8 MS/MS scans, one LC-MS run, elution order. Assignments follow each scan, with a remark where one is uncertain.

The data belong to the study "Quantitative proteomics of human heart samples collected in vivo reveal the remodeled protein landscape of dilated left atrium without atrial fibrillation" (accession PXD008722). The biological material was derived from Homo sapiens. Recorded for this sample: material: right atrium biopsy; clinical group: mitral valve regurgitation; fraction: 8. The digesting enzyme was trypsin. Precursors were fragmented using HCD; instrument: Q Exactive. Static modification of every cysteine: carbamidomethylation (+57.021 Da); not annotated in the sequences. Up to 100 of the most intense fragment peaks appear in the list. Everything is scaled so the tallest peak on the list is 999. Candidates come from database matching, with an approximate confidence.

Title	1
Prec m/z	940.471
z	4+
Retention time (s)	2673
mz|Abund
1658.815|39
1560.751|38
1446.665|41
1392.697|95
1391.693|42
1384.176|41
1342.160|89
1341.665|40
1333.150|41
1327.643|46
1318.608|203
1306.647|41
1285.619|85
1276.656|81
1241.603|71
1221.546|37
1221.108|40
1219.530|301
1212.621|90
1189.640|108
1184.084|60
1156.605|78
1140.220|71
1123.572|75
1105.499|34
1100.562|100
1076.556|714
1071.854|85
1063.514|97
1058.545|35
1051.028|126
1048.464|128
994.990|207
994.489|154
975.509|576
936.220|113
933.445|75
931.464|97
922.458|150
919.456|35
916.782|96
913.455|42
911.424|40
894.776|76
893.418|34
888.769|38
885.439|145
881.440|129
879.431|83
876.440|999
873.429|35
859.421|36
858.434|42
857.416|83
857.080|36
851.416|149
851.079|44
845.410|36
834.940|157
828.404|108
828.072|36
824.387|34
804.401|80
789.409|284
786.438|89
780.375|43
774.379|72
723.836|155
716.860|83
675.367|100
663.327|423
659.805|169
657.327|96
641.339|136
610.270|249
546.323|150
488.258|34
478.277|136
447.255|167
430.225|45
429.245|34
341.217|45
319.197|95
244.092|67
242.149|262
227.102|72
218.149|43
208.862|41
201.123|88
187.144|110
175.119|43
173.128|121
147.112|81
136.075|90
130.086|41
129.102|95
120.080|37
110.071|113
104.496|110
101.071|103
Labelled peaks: immonium Q (101.071) | immonium H (110.071) | y1-H2O (129.102) | y1-NH3 (130.086) | immonium Y (136.075) | y1 (147.112) | y2-NH3 (201.123) | y2 (218.149) | b2 (242.149) | int QD (244.092) | y3 (319.197) | b3 (341.217) | y4-H2O (429.245) | y4-NH3 (430.225) | y4 (447.255) | b4 (478.277) | y9++ (488.258) | y5 (546.323) | b10++ (610.270) | b5 (641.339) | b11++ (659.805) | y6 (675.367) | b12++ (723.836) | b13++ (780.375) | y7 (789.409) | b6 (804.401) | b21+++ (828.072) | b21+++ isotope (828.404) | b22+++ (857.080) | b22+++ isotope (857.416) | y8-H2O (858.434) | y8-NH3 (859.421) | b15++ (873.429) | y8 (876.440) | b23+++ (894.776) | b7 (933.445) | y9 (975.509) | b8 (1048.464) | y10-H2O (1058.545) | b18++ (1063.514) | y10 (1076.556) | b9 (1105.499) | y21++ (1156.605) | b20++ (1184.084) | y11 (1189.640) | b10 (1219.530) | b21++ (1241.603) | b11 (1318.608) | b23-NH3++ (1333.150) | b23++ (1341.665) | b23++ isotope (1342.160) | y13 (1391.693) | y13 isotope (1392.697) | b12 (1446.665) | b14 (1658.815)
Best hit: IQVHYYEDGNVQLVSHKDIQDSLTVSNEVQTAK via the M+1 peak [90%]
Explained intensity: 64%

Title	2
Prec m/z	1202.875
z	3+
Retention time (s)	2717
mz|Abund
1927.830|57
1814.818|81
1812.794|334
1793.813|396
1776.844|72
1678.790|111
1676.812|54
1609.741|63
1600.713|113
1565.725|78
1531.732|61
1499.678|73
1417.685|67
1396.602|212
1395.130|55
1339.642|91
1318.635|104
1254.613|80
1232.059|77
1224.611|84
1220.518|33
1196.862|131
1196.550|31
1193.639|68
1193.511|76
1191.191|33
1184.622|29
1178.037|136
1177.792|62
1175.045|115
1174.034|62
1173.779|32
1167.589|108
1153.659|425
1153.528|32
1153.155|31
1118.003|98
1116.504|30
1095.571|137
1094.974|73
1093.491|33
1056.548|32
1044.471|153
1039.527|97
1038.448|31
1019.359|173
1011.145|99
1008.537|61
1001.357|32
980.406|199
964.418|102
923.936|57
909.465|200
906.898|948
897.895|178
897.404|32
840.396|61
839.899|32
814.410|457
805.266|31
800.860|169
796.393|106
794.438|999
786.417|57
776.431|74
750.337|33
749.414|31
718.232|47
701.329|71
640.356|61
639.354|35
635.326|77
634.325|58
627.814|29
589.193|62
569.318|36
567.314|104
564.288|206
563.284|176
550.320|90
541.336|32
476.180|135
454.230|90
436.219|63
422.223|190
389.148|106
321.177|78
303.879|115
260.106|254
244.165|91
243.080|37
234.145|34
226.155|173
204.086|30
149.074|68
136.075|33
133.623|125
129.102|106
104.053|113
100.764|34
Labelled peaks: immonium M (104.053) | y1-H2O (129.102) | immonium Y (136.075) | int PK (226.155) | y2 (234.145) | b2-NH3 (243.080) | b2 (260.106) | y3 (321.177) | b3 (389.148) | y4 (422.223) | b4 (476.180) | y5 (550.320) | int PDTCD (589.193) | b11++ (627.814) | b6 (701.329) | int PDTCDE (718.232) | y13++ (750.337) | y7-H2O (776.431) | a7 (786.417) | y7 (794.438) | b7-H2O (796.393) | y14++ (800.860) | b7 (814.410) | b14++ (839.899) | b14++ isotope (840.396) | b15++ (897.404) | y16-H2O++ (897.895) | y16++ (906.898) | y8 (909.465) | y17++ (964.418) | y9 (1008.537) | b9 (1039.527) | y19++ (1094.974) | y10 (1095.571) | b10 (1167.589) | precursor-H2O+++ (1196.550) | precursor-NH3+++ (1196.862) | y11 (1224.611) | b11 (1254.613) | y12 (1339.642) | y24++ (1396.602) | b12 (1417.685) | y13 (1499.678) | b13 (1531.732) | y27++ (1565.725) | y14 (1600.713) | b14 (1678.790) | b15 (1793.813) | y16 (1812.794) | y17 (1927.830)
Best hit: MQESPKLPQQSYNFDPDTCDESVDPFKTSSK via the M+1 peak [99%]
Explained intensity: 65% | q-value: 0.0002

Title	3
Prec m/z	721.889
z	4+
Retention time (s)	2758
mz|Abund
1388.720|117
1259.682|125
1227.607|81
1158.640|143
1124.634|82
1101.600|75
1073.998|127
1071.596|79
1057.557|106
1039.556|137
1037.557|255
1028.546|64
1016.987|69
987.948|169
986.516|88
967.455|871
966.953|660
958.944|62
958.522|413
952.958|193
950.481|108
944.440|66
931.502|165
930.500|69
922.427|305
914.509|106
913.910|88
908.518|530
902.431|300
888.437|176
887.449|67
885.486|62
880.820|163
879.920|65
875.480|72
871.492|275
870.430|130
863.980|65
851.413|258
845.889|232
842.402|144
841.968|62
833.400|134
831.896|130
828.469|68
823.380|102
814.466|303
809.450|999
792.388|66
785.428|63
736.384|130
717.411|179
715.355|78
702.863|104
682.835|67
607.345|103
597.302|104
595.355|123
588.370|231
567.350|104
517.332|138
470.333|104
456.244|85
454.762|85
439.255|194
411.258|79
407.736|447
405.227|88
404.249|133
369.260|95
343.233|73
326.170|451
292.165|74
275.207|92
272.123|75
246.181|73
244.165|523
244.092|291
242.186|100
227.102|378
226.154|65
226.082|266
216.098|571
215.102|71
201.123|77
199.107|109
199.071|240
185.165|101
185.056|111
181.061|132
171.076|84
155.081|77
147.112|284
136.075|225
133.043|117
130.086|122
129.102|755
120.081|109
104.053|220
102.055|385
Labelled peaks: immonium E (102.055) | y1-H2O (129.102) | y1-NH3 (130.086) | immonium Y (136.075) | y1 (147.112) | a2 (216.098) | b2-H2O (226.082) | b2 (244.092) | y2 (246.181) | int PEV (326.170) | y4 (404.249) | y8++ (407.736) | int PEVI (439.255) | y5 (517.332) | int PEVIK (567.350) | y6 (588.370) | y7 (717.411) | y8 (814.466) | y17++ (863.980) | y9 (871.492) | y25+++ (880.820) | y10 (958.522) | y20-H2O++ (1028.546) | y20++ (1037.557) | y11 (1071.596) | y21++ (1101.600) | y12 (1158.640) | y13 (1259.682) | y14 (1388.720)
Best hit: NEPEVIKPYSPLKETSLSGPEALSAVK via the M+1 peak [99%]
Explained intensity: 38% | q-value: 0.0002

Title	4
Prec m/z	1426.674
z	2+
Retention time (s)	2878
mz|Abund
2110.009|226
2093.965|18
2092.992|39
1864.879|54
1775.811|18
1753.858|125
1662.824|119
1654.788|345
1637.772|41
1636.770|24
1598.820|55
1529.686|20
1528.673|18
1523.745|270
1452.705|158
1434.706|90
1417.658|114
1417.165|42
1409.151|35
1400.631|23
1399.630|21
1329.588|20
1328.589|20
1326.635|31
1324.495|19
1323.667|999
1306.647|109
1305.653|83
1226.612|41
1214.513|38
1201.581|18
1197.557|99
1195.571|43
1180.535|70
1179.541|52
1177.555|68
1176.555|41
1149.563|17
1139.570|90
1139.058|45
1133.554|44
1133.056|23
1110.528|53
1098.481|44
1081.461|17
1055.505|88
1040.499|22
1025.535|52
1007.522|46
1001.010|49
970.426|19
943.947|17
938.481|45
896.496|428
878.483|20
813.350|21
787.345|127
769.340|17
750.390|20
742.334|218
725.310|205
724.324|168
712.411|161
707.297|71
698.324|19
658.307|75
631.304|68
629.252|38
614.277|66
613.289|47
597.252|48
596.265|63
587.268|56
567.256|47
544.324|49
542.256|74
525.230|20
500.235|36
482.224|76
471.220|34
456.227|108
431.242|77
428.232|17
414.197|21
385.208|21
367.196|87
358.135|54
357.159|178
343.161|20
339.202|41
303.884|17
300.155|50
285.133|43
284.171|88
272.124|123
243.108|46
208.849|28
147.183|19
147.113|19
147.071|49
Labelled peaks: y1 (147.113) | int NQ (243.108) | b3 (272.124) | y2 (284.171) | int FH (285.133) | int ALN[Deamidated] (300.155) | int LN[Deamidated]N (343.161) | int QPM (357.159) | int N[Deamidated]NQ (358.135) | b4-H2O (367.196) | b4 (385.208) | int ALN[Deamidated]N (414.197) | y3 (431.242) | int PMQV (456.227) | int LN[Deamidated]NQ (471.220) | b5-H2O (482.224) | b5 (500.235) | int PSNEP (525.230) | y4 (544.324) | int PMQVM (587.268) | b6-H2O (596.265) | b6-NH3 (597.252) | b6 (614.277) | int PMQVMA (658.307) | y6 (712.411) | b7-H2O (724.324) | b7-NH3 (725.310) | b7 (742.334) | y8-H2O (878.483) | y8 (896.496) | b9 (970.426) | y9-H2O (1007.522) | y9 (1025.535) | y19++ (1055.505) | b10-NH3 (1081.461) | b10 (1098.481) | y20-H2O++ (1110.528) | y10 (1139.570) | y21++ (1176.555) | b11-H2O (1179.541) | b11-NH3 (1180.535) | b11 (1197.557) | y11 (1226.612) | y12-H2O (1305.653) | y12-NH3 (1306.647) | y12 (1323.667) | b12 (1328.589) | b12 isotope (1329.588) | b13 (1399.630) | b13 isotope (1400.631) | precursor-H2O++ (1417.165) | precursor-NH3++ (1417.658) | y13-H2O (1434.706) | y13 (1452.705) | y14 (1523.745) | b14 (1528.673) | b14 isotope (1529.686) | y15-H2O (1636.770) | y15-NH3 (1637.772) | y15 (1654.788) | y16 (1753.858) | y17-NH3 (1864.879) | y19-NH3 (2092.992) | y19 (2110.009)
Best hit: EAALN[Deamidated]NQPMQVMAEPSNEPSPALFHK via the M+1 peak [90%]
Explained intensity: 81%

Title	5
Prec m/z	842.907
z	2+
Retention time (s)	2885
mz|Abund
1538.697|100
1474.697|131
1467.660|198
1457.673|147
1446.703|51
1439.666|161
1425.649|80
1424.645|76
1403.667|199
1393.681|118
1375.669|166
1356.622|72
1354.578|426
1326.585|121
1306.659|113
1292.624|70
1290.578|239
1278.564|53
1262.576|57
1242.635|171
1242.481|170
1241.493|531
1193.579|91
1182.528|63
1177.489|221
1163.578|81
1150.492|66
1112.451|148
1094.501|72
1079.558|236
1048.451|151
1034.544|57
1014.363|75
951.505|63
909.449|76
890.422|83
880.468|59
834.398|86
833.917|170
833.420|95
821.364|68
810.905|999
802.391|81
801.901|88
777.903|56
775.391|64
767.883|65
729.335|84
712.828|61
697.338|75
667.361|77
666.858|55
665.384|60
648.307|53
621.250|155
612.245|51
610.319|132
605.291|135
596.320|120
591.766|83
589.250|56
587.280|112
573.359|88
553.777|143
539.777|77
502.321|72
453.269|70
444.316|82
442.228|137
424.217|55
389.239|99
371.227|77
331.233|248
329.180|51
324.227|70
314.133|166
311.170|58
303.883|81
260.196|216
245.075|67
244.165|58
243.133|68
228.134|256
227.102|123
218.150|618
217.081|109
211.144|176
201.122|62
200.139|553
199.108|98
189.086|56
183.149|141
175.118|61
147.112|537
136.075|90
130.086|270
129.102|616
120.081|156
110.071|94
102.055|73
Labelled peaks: immonium E (102.055) | y1-H2O (129.102) | y1-NH3 (130.086) | y1 (147.112) | a2 (200.139) | y2-NH3 (201.122) | y2 (218.150) | b2 (228.134) | b3-H2O (311.170) | b3 (329.180) | y3 (331.233) | y4 (444.316) | y5 (573.359) | y11-H2O++ (605.291) | y13-CH4SO++ (697.338) | y13++ (729.335) | precursor-CH4SO++ (810.905) | precursor-NH3++ (834.398) | y8 (880.468) | y9 (951.505) | y10-CH4SO (1034.544) | b10-CH4SO (1048.451) | b10 (1112.451) | b11-CH4SO (1177.489) | b11 (1241.493) | b12-CH4SO (1290.578) | y12-CH4SO (1292.624) | a12 (1326.585) | b12 (1354.578) | y12 (1356.622) | y13-CH4SO (1393.681) | b13-CH4SO (1403.667) | y13-H2O (1439.666) | y13 (1457.673) | b13 (1467.660) | b14-CH4SO (1474.697) | b14 (1538.697)
Best hit: NLTEEM[Oxidation]AGLDEIIAK and a sodium ion in place of a proton (+21.982 Da), position not fixed by the fragments [90%]

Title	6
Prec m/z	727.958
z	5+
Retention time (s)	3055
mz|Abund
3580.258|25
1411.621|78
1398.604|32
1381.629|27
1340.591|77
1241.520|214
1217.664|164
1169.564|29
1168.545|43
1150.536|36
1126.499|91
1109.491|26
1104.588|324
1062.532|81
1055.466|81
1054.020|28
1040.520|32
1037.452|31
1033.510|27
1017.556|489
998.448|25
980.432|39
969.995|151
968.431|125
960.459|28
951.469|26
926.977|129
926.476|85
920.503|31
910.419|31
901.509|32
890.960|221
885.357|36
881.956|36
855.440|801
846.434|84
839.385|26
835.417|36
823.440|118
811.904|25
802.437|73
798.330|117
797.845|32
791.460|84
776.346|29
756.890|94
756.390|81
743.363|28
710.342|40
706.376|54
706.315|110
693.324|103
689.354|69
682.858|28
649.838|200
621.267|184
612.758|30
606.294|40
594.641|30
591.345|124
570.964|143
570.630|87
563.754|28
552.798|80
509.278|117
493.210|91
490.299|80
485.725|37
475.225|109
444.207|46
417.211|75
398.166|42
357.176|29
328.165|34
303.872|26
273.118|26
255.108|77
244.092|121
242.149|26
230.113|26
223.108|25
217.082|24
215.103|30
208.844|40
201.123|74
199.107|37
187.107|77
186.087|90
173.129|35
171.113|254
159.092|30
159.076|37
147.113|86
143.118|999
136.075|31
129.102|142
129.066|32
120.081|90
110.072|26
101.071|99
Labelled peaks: immonium Q (101.071) | immonium H (110.072) | immonium F (120.081) | y1-H2O (129.102) | a2 (143.118) | y1 (147.113) | int SA (159.076) | b2 (171.113) | int IS-CO (173.129) | int GQ (186.087) | int DV-CO (187.107) | int PT (199.107) | int IS (201.123) | int DV (215.103) | int SE (217.082) | int SAA (230.113) | int LQ (242.149) | int QD (244.092) | int GQS-H2O (255.108) | int GQS (273.118) | int LQD (357.176) | int APTF (417.211) | int SLQD (444.207) | y5 (490.299) | int PTFM[Oxidation] (493.210) | y10++ (509.278) | y11++ (552.798) | y16+++ (570.630) | y16+++ isotope (570.964) | y6 (591.345) | int PTFM[Oxidation]I (606.294) | y13++ (682.858) | int PTFM[Oxidation]IS (693.324) | b13++ (706.315) | y14++ (756.390) | y14++ isotope (756.890) | y8 (791.460) | y16-CH4SO++ (823.440) | b8 (839.385) | y16-H2O++ (846.434) | y16++ (855.440) | y17-H2O++ (881.956) | y17++ (890.960) | y9 (920.503) | y18++ (926.476) | y18++ isotope (926.977) | b9 (968.431) | y19++ (969.995) | y10 (1017.556) | b10-H2O (1037.452) | y21-NH3++ (1054.020) | b10 (1055.466) | y21++ (1062.532) | y11 (1104.588) | b11-H2O (1150.536) | b11 (1168.545) | y12 (1217.664) | b13 (1411.621)
Best hit: GISEDSHLESLQDVGQSAAPTFM[Oxidation]ISPETVTGTGKK via the M+2 peak [99%]
Explained intensity: 76% | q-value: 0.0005

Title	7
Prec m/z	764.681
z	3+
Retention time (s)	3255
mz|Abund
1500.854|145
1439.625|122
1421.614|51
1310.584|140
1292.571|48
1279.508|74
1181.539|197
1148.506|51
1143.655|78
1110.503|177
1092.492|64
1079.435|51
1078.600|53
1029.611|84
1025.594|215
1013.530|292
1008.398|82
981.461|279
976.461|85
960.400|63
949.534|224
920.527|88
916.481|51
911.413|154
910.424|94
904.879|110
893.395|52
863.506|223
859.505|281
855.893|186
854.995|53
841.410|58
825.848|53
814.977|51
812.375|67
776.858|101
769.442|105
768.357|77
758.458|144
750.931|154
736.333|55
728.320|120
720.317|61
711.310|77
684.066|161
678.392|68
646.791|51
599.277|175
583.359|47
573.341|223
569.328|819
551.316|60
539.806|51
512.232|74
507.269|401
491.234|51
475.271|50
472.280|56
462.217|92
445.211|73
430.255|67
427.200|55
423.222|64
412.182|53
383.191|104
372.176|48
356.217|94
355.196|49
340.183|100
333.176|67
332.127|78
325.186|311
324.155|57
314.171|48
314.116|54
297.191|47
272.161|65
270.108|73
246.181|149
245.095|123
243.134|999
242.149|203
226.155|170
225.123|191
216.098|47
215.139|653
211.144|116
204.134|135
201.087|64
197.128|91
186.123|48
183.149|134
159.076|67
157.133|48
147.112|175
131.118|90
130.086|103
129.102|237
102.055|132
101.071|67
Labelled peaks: immonium Q (101.071) | immonium E (102.055) | y1-H2O (129.102) | y1-NH3 (130.086) | y1 (147.112) | y2-H2O (186.123) | y2 (204.134) | a2 (215.139) | b2-H2O (225.123) | b2 (243.134) | int SAL (272.161) | int ALE (314.171) | y3 (333.176) | b3 (356.217) | int LEE (372.176) | y4 (462.217) | y9-H3PO4++ (491.234) | y5 (599.277) | y13-H3PO4++ (720.317) | y6 (728.320) | y14-H3PO4++ (776.858) | y15-H3PO4++ (812.375) | y14++ (825.848) | y7 (841.410) | y16-H3PO4++ (855.893) | y16++ (904.879) | y8-H3PO4 (910.424) | y17-NH3++ (960.400) | y18-H3PO4++ (976.461) | y9-H3PO4 (981.461) | y8 (1008.398) | y9 (1079.435) | y10-H3PO4 (1110.503) | y11-H3PO4 (1181.539) | y11 (1279.508) | y12-H3PO4 (1310.584) | y13-H3PO4 (1439.625)
Best hit: LELQSALEEAEAS[Phospho]LEHEEGK [99%]
Explained intensity: 43% | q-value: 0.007

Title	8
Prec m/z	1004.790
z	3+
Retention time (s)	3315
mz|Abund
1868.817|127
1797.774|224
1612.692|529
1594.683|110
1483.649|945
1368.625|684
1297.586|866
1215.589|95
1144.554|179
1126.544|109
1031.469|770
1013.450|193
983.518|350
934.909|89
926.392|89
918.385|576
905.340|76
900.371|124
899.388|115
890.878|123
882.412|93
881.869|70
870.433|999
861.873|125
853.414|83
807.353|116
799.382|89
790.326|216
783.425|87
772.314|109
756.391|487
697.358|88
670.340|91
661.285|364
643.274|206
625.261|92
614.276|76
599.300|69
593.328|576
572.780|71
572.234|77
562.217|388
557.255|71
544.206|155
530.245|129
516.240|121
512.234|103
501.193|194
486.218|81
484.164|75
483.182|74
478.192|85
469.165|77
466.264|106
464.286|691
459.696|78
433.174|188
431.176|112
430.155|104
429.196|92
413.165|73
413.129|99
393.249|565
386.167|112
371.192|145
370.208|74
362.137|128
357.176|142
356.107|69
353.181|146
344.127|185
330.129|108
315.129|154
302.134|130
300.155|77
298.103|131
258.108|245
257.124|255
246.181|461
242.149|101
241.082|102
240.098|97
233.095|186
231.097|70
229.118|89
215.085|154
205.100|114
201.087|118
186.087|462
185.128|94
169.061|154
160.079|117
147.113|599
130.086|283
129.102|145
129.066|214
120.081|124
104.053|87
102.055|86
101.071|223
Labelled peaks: immonium Q (101.071) | immonium E (102.055) | immonium M (104.053) | immonium F (120.081) | int AG (129.066) | y1-H2O (129.102) | y1-NH3 (130.086) | y1 (147.113) | int AN[Ammonia-loss] (169.061) | int LA (185.128) | int GQ (186.087) | int EA (201.087) | a2 (205.100) | b2-H2O (215.085) | int EV (229.118) | int TE (231.097) | b2 (233.095) | int EQ-H2O (240.098) | int QL (242.149) | y2 (246.181) | int AGQ (257.124) | int EQ (258.108) | int AEV (300.155) | int TEA (302.134) | int GQE (315.129) | int EAE (330.129) | b3-H2O (344.127) | int EQL-H2O (353.181) | int VEQ (357.176) | b3 (362.137) | int LAGQ (370.208) | int EQL (371.192) | int AGQE (386.167) | y3 (393.249) | int EDAN[Ammonia-loss] (413.129) | int EAEV (429.196) | int GQED (430.155) | int TEAE (431.176) | b4 (433.174) | y4 (464.286) | int NYEA (478.192) | int EVEQ (486.218) | b5-H2O (544.206) | b5 (562.217) | y5 (593.328) | b6-H2O (643.274) | b6 (661.285) | y6 (756.391) | b7-H2O (772.314) | b7 (790.326) | y7-NH3 (853.414) | y15-H2O++ (861.873) | y7 (870.433) | y16-NH3++ (890.878) | y16++ (899.388) | b8-H2O (900.371) | b8 (918.385) | y17-NH3++ (926.392) | y17++ (934.909) | y8 (983.518) | b9-H2O (1013.450) | b9 (1031.469) | b10-H2O (1126.544) | b10 (1144.554) | b11 (1215.589) | y11 (1297.586) | y12 (1368.625) | y13 (1483.649) | y14-H2O (1594.683) | y14 (1612.692) | y16 (1797.774) | y17 (1868.817)
Best hit: MTEAEVEQLLAGQEDAN[Ammonia-loss]GCINYEAFVK [75%]